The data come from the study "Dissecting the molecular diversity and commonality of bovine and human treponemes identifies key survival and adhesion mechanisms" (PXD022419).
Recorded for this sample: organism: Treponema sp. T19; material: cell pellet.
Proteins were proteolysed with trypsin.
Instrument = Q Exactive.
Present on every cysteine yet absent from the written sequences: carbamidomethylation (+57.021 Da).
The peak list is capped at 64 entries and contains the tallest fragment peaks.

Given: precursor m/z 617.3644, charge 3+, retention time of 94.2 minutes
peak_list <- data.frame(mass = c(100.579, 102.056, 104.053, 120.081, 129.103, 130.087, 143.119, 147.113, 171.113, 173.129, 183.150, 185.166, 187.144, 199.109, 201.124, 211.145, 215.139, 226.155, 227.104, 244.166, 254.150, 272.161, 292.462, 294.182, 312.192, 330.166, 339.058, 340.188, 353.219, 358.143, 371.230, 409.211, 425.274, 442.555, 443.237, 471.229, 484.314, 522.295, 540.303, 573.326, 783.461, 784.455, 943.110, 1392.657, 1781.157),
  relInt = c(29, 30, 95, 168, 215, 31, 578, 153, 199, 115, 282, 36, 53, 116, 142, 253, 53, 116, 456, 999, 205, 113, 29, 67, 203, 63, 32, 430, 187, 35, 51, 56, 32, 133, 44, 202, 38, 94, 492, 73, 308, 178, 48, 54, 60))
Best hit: GITVLPEIMIPLTIDPK
Chance of being right: 99%
Theoretical neutral mass: 1849.0635 Da
Explained intensity: 86%
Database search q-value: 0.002
Neutral mass: 1849.071 Da
Fragment matches:
- 244.17: y2
- 143.12: a2
- 540.30: int(PLTID)
- 227.10: int(PE)
- 340.19: int(LPE)
- 783.46: y7
- 183.15: int(LP-CO)
- 211.15: int(LP)
- 129.10: y1-H2O
- 254.15: b3-H2O
- 312.19: int(PLT)
- 471.23: int(PEIM)
- 171.11: b2
- 353.22: b4-H2O
- 147.11: y1
- 201.12: int(TV)
- 199.11: int(PE-CO)
- 226.16: y2-H2O
- 173.13: int(TV-CO)
- 272.16: b3
- 104.05: imm M
- 573.33: y5
- 294.18: int(PLT-H2O)
- 330.17: int(TID)
- 187.14: int(IT-CO)
- 215.14: int(IT)
- 371.23: b4
- 484.31: b5
- 425.27: int(IPLT)
- 130.09: y1-NH3
- 102.06: imm E